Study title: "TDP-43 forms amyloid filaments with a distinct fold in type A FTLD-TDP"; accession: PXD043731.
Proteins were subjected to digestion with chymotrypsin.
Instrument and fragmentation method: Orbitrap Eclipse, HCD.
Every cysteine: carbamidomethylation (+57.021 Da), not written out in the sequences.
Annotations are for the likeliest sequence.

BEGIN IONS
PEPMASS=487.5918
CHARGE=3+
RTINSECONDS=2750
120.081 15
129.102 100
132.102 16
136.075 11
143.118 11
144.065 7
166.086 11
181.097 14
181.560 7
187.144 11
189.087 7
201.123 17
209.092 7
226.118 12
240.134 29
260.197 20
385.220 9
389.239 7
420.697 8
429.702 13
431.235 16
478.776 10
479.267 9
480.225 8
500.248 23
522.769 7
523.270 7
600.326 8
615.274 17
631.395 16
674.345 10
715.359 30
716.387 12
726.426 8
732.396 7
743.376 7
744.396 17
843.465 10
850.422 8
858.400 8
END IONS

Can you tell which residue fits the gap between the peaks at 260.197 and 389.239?
Observed difference: 129.042. Matching residue: glutamate (E). Residue mass: 129.043.

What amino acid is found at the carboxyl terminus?
Leucine or isoleucine (L/I)

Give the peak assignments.
y1	132.102
a2	201.123
y2	260.197
b3	385.220
y3	389.239
b7-H2O^2	420.697
b7^2	429.702
b8^2	480.225
b4	500.248
b5	615.274
b6	743.376
b7	858.400

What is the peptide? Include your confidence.
  DLRDDKDTIEKL (confidence 0.99)

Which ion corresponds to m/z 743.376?
The ion b6 accounts for m/z 743.376: the first 6 residues (DLRDDK), charge 1+.